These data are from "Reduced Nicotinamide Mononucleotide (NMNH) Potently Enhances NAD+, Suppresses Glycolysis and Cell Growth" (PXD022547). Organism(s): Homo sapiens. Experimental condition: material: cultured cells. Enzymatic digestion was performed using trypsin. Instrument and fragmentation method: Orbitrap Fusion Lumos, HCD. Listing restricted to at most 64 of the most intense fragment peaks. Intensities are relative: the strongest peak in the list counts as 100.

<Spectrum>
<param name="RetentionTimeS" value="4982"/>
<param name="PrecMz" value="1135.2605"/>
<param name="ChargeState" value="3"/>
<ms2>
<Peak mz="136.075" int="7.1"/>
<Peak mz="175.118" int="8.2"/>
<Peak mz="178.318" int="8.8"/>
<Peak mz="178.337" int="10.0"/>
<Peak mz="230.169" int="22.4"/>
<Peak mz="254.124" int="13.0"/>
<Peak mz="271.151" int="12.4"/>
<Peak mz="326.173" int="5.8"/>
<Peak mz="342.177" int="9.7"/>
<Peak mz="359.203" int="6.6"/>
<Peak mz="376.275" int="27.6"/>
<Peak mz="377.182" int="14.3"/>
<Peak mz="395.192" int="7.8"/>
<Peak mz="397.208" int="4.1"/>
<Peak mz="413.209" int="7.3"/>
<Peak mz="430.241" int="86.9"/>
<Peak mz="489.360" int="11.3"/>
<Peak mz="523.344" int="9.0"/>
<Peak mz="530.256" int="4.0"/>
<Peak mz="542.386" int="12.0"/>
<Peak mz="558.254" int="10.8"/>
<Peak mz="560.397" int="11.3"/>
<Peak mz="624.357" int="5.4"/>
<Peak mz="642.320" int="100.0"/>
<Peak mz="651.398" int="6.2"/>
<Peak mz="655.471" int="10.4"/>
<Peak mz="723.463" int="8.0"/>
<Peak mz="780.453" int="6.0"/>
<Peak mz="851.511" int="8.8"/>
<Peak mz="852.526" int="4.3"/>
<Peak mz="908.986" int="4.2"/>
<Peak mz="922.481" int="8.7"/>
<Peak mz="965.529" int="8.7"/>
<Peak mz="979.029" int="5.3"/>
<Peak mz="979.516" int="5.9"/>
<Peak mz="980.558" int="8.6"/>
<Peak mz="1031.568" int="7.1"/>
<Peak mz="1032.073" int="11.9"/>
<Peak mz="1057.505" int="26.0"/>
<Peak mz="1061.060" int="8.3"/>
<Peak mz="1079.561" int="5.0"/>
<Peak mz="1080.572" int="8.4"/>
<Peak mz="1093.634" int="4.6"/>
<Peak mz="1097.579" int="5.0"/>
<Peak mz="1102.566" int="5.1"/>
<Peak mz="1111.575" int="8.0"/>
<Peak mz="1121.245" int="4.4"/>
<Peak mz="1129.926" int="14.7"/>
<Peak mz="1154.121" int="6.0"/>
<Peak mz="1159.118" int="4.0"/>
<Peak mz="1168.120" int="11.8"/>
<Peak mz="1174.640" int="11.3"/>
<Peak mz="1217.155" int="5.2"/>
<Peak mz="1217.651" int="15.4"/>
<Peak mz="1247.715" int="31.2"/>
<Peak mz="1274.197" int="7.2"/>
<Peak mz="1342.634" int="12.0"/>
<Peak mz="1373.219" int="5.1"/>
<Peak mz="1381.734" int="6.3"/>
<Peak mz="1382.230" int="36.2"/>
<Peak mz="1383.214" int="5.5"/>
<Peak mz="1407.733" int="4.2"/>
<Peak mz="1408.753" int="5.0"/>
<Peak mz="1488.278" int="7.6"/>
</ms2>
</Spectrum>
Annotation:
175.118	y1 +R
359.203	y3 +PS
430.241	y4 +A
642.320	y6 +PD
1031.568	y17++
271.151	b2 +NR
1057.505	b9
1342.634	b12 +GLD
922.481	b15++ +SGK(tmt)
979.029	b16++ +L
1217.155	b20++
1381.734	b23++ +LTD
342.177	y3-NH3
413.209	y4-NH3
1080.572	y18-NH3++
254.124	b2-NH3
1102.566	b18-NH3++
1159.118	b19-NH3++
1373.219	b23-NH3++
136.075	immonium Y
230.169	whole tag
1032.073	y17++ isotope
Putative peptide: NRPTSISWDGLDSGK(tmt)LYTLVLTDPDAPSR
Match confidence: fairly high
Modified residues: a TMT 6/10/11-plex tag on K15; Theoretical neutral mass: 3402.7622 Da; Intensity explained: 48%; From protein: Phosphatidylethanolamine-binding protein 1 (PEBP1, P30086); Taxon: Homo sapiens; Observed mass: 3402.760 Da; Order taken from the database: N1-R2, P3-D9, G10-D12, S13-K15, Y17-V20, L21-D23, P24-D25, P27-S28